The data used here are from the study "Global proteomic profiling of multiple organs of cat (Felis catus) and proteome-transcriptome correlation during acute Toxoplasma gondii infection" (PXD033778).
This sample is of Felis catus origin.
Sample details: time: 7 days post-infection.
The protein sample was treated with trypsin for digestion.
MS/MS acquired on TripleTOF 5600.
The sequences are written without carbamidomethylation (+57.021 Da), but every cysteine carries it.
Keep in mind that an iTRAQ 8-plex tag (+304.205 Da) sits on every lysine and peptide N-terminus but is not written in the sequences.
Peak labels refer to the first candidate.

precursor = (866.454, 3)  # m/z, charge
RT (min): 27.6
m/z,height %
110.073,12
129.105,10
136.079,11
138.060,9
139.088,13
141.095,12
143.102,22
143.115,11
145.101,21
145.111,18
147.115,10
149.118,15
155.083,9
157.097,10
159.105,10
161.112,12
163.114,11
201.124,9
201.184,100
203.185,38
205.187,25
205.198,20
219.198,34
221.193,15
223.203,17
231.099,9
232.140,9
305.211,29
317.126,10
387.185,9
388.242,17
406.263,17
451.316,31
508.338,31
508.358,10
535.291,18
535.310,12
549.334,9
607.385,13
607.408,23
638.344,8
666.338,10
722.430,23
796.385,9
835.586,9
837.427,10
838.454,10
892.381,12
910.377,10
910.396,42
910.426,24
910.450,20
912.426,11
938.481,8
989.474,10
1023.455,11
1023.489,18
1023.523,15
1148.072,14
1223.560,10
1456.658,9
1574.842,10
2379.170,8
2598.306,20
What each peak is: 451.316 y1 +K, 508.338 y2 +G, 607.408 y3 +V, 722.430 y4 +D, 1574.842 y9, 406.263 b1 +T, 535.310 b2 +E, 666.338 b3 +M, 910.426 b5 +ED, 1023.489 b6 +L, 938.481 b11²⁺, 1023.523 y13-NH3²⁺, 1223.560 b8-H2O, 638.344 a3, 305.211 whole tag
Best candidate: TEMEDLMSSKDDVGK - very strong, 99%
Mods: only the fixed ones | Intensity explained: 26% | Cleavages seen: 9 of 14 | Taxon: Felis catus | Order not shown by the fragments: E4-D5, M7-D11